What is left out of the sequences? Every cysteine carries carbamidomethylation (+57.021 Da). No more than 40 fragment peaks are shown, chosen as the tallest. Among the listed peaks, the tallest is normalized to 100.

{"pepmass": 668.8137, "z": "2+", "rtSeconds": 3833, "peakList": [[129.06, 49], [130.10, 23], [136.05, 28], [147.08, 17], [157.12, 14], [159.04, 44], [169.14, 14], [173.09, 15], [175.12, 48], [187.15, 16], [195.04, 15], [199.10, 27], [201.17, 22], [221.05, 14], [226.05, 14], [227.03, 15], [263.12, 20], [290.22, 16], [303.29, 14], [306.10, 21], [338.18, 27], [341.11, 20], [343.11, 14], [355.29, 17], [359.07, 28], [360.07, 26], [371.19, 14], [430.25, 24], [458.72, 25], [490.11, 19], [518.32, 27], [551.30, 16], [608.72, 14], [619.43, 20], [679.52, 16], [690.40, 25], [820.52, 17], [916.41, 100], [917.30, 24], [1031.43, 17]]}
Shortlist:
* TGFDPEAEAIMR (very high, 99%)
Mods: none | Molecular formula: C57H89N15O20S | Calculated monoisotopic mass: 1335.6129 Da | Precursor error: -0.0 ppm | Share of listed intensity explained: 41% | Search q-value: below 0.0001 | Observed mass: 1335.613 Da
Identified fragments:
  157.12 y1-H2O
  159.04 b2
  175.12 y1
  306.10 y2 or b3
  458.72 y8^2
  490.11 y4 or a5
  518.32 b5
  619.43 y5
  690.40 y6
  916.41 y8
  917.30 y8+i
  1031.43 y9 or b10

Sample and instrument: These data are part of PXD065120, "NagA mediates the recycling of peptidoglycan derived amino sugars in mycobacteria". The sample comes from Mycolicibacterium smegmatis. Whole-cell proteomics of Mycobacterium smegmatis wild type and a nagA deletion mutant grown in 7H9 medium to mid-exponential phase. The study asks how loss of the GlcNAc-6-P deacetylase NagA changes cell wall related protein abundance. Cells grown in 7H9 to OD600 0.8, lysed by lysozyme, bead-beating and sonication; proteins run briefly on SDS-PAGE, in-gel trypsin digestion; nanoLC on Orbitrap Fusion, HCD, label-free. Sample details: material: whole cells; medium: Middlebrook 7H9; time: mid-exponential phase (OD600 0.8); genotype: nagA deletion mutant. Cleaved with trypsin. Data were collected on Orbitrap Fusion. MS2 resolution: low (0.5 m/z tolerance).